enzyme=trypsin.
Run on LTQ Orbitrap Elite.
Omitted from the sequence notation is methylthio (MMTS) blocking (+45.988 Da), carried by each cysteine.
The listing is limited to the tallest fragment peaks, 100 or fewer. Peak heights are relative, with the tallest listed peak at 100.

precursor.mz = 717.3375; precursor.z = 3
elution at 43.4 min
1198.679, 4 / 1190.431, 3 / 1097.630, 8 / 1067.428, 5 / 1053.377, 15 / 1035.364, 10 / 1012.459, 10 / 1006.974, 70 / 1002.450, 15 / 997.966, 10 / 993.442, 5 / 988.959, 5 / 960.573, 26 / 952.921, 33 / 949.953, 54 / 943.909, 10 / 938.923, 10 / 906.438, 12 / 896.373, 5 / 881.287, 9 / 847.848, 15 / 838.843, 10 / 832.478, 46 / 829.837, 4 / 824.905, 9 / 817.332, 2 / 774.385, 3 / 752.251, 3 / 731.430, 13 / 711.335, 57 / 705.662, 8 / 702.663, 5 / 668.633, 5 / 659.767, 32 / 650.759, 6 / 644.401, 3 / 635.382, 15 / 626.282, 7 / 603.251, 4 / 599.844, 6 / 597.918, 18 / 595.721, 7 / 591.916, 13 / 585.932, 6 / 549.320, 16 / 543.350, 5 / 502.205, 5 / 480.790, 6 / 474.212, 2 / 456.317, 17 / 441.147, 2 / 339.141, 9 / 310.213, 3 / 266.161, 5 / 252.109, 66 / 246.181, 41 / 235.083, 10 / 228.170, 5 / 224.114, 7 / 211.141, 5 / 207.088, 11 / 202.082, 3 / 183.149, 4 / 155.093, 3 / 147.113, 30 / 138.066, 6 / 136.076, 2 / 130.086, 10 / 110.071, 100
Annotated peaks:
- 110.071: imm(H)
- 130.086: y1-NH3
- 136.076: imm(Y)
- 147.113: y1
- 202.082: internal NS
- 224.114: a2
- 228.170: y2-H2O
- 235.083: b2-NH3
- 246.181: y2
- 252.109: b2
- 266.161: internal HK
- 310.213: internal PIV
- 339.141: b3
- 441.147: b7^2+
- 456.317: y4
- 474.212: a4
- 480.790: y9^2+
- 502.205: b4
- 543.350: y5
- 549.320: y10^2+
- 595.721: b10^2+
- 599.844: y11^2+
- 603.251: b5
- 644.401: y6
- 650.759: b11-H2O^2+
- 659.767: b11^2+
- 711.335: precursor-H2O^3+
- 731.430: y7
- 752.251: b6
- 774.385: y14^2+
- 824.905: y15^2+
- 832.478: y8
- 838.843: b15-H2O^2+
- 847.848: b15^2+
- 881.287: b7
- 896.373: b16^2+
- 906.438: y16^2+
- 943.909: b17-H2O^2+
- 949.953: y17^2+
- 952.921: b17^2+
- 960.573: y9
- 993.442: b18-H2O^2+
- 997.966: y18-H2O^2+
- 1002.450: b18^2+
- 1006.974: y18^2+
- 1035.364: b9-H2O
- 1053.377: b9
- 1097.630: y10
- 1190.431: b10
- 1198.679: y11
Proposed peptides:
1. HNSYTCEATHKTSTSPIVK | secure, 99%
Mods: only the fixed ones
Error: -1.2 ppm
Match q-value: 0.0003
Order taken from the database: none